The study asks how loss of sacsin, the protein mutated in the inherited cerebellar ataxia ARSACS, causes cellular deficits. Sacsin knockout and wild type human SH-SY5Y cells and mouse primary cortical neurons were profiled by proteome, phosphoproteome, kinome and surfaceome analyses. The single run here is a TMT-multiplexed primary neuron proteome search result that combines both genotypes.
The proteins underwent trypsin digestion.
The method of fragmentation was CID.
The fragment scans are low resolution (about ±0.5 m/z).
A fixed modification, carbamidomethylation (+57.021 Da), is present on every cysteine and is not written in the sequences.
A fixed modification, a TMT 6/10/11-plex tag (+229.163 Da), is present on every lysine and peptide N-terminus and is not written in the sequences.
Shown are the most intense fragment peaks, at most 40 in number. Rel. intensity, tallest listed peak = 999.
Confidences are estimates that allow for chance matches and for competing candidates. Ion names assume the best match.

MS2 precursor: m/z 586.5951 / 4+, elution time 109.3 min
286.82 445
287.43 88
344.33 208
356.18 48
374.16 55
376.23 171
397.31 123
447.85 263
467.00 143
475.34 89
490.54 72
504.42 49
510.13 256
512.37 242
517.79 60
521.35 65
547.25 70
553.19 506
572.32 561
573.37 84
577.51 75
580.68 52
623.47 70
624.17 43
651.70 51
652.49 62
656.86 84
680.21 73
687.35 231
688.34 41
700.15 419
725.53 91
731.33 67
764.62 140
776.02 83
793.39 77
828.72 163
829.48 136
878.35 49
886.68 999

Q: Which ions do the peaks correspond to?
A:
286.82: y3(2+)
344.33: y4(2+)
376.23: y1
397.31: b5(2+)
447.85: b6(2+)
475.34: y2
512.37: b7-H2O(2+)
521.35: b7(2+)
572.32: y3
573.37: y3 13C
680.21: b4
687.35: y4
688.34: y4 13C
700.15: b8(2+)
725.53: y8(2+)
764.62: b9(2+)
776.02: y9(2+)
793.39: b5
828.72: b10(2+)
886.68: b11(2+)

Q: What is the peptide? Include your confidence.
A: GFVFITFKEEDPVK 99%

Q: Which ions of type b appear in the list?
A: b4, b5, b6, b7, b8, b9, b10 and b11.

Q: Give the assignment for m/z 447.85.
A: That's b6(2+) at m/z 447.85, in other words the first 6 residues (GFVFIT), charge 2+.

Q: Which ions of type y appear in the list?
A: y1, y2, y3, y4, y8 and y9.

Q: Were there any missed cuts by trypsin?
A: No cut occurred after K8, so the count is 1.